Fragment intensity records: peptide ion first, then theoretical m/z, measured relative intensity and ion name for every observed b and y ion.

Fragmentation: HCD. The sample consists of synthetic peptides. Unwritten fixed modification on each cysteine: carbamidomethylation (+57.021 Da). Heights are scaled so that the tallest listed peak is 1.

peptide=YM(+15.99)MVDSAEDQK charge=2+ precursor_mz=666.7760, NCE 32
• 147.113|0.09 [y1+]
• 275.171|0.28 [y2+]
• 311.106|0.88 [b2+]
• 390.198|0.23 [y3+]
• 442.146|0.31 [b3+]
• 519.241|0.15 [y4+]
• 541.215|0.05 [b4+]
• 585.244|0.05 [y10++]
• 590.278|0.12 [y5+]
• 656.242|0.02 [b5+]
• 677.310|0.34 [y6+]
• 792.337|0.69 [y7+]
• 814.311|0.02 [b7+]
• 891.405|0.56 [y8+]
• 1022.446|1.00 [y9+]
• 1169.481|0.07 [y10+]

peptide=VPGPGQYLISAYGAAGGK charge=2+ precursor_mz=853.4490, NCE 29
• 147.113|0.04 [y1+]
• 197.128|0.06 [b2+]
• 204.134|0.06 [y2+]
• 254.150|0.02 [b3+]
• 261.156|0.17 [y3+]
• 332.193|0.14 [y4+]
• 403.230|0.04 [y5+]
• 408.224|0.01 [b5+]
• 460.251|0.12 [y6+]
• 536.283|0.04 [b6+]
• 623.315|0.09 [y7+]
• 694.352|0.07 [y8+]
• 699.346|0.04 [b7+]
• 726.878|0.15 [y15++]
• 755.388|0.11 [y16++]
• 781.384|0.26 [y9+]
• 803.915|1.00 [y17++]
• 812.430|0.05 [b8+]
• 894.468|0.17 [y10+]
• 925.514|0.07 [b9+]
• 1007.552|0.15 [y11+]
• 1012.546|0.01 [b10+]
• 1083.583|0.04 [b11+]
• 1170.615|0.14 [y12+]
• 1246.647|0.02 [b12+]
• 1298.674|0.02 [y13+]
• 1355.695|0.03 [y14+]
• 1374.705|0.02 [b14+]
• 1445.742|0.02 [b15+]
• 1452.748|0.02 [y15+]
• 1509.770|0.12 [y16+]

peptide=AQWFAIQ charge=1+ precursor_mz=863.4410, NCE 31
• 147.076|0.25 [y1+]
• 200.103|1.00 [b2+]
• 260.160|0.30 [y2+]
• 386.182|0.82 [b3+]
• 533.251|0.41 [b4+]
• 604.288|0.41 [b5+]
• 717.372|0.15 [b6+]

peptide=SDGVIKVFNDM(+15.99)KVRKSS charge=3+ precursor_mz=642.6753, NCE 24
• 193.082|0.04 [y2+]
• 203.066|0.18 [b2+]
• 260.088|0.35 [b3+]
• 321.177|0.02 [y3+]
• 352.724|0.04 [y6++]
• 359.156|0.47 [b4+]
• 426.242|0.91 [y7++]
• 472.240|0.15 [b5+]
• 477.278|0.05 [y4+]
• 483.755|0.07 [y8++]
• 538.275|0.04 [b10++]
• 540.777|0.05 [y9++]
• 576.346|0.15 [y5+]
• 600.335|0.04 [b6+]
• 614.311|0.35 [y10++]
• 663.845|0.45 [y11++]
• 699.404|0.09 [b7+]
• 704.441|0.07 [y6+]
• 725.374|0.04 [b13++]
• 727.893|0.69 [y12++]
• 784.435|1.00 [y13++]
• 803.424|0.02 [b14++]
• 833.969|0.05 [y14++]
• 846.472|0.02 [b8+]
• 862.480|0.33 [y15++]
• 867.472|0.04 [b15++]
• 910.988|0.04 [b16++]
• 919.993|0.04 [y16++]
• 966.504|0.02 [y8+]
• 1075.542|0.16 [b10+]

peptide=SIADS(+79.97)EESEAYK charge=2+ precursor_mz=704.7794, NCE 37
• 147.113|0.67 [y1+]
• 201.123|1.00 [b2+]
• 272.160|0.11 [b3+]
• 310.176|0.57 [y2+]
• 381.213|0.49 [y3+]
• 510.256|0.24 [y4+]
• 597.288|0.59 [y5+]
• 726.330|0.36 [y6+]
• 855.373|0.20 [y7+]
• 1022.371|0.08 [y8+]
• 1208.435|0.09 [y10+]

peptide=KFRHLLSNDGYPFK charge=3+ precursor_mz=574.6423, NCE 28
• 147.113|0.44 [y1+]
• 276.171|0.04 [b2+]
• 285.169|0.11 [b4++]
• 294.181|0.21 [y2+]
• 341.711|0.51 [b5++]
• 391.234|0.93 [y3+]
• 398.253|0.96 [b6++]
• 420.698|0.02 [y7++]
• 432.272|0.05 [b3+]
• 441.769|0.23 [b7++]
• 464.214|0.02 [y8++]
• 498.791|0.16 [b8++]
• 520.756|0.02 [y9++]
• 554.297|0.07 [y4+]
• 556.304|0.40 [b9++]
• 577.298|0.04 [y10++]
• 584.815|0.46 [b10++]
• 611.319|0.37 [y5+]
• 645.828|0.04 [y11++]
• 666.346|1.00 [b11++]
• 682.415|0.16 [b5+]
• 714.873|0.19 [b12++]
• 723.878|0.12 [y12++]
• 726.346|0.18 [y6+]
• 788.407|0.25 [b13++]
• 795.499|0.07 [b6+]
• 797.412|0.49 [y13++]
• 840.389|0.19 [y7+]
• 927.421|0.60 [y8+]
• 1040.505|0.16 [y9+]
• 1168.622|0.02 [b10+]
• 1331.686|0.02 [b11+]